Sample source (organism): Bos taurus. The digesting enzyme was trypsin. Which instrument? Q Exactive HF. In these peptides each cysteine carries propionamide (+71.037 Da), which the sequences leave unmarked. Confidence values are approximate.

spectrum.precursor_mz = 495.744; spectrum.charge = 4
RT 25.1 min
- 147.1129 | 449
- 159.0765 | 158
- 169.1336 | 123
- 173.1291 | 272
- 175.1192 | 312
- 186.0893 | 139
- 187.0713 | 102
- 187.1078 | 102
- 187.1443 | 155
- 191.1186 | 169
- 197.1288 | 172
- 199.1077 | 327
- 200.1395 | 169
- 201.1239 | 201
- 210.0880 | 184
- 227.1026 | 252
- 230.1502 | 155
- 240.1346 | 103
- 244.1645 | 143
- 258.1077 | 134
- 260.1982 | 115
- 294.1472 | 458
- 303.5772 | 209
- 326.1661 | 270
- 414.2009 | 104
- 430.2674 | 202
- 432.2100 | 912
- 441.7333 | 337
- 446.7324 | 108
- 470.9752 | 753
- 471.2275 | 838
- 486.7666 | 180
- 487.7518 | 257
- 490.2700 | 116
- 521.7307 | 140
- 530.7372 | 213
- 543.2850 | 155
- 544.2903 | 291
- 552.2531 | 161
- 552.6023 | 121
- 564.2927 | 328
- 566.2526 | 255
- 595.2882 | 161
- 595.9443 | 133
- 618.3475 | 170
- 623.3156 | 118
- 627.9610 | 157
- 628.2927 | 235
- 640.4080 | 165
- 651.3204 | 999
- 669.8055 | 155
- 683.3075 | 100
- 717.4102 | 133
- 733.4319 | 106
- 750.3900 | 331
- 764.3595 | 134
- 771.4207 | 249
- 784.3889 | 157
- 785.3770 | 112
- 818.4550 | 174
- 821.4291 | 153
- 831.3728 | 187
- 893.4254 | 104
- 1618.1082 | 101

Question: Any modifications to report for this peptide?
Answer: No, nothing to report.

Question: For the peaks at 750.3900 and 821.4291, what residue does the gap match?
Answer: The two peaks differ by 71.0391; this matches alanine (A), residue mass 71.0371.

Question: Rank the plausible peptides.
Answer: VPESTKAEMDAAVSSCKR
Estimated probability: 99%

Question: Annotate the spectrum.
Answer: 651.3204: y5, 471.2275: y17++++ iso1, 470.9752: y17++++, 750.3900: y6, 564.2927: y4, 175.1192: y1, 326.1661: b3, 197.1288: b2, 595.2882: y16+++, 784.3889: y14++, 669.8055: y12++, 821.4291: y7, 258.1077: internal DAA, 169.1336: a2, 446.7324: y8++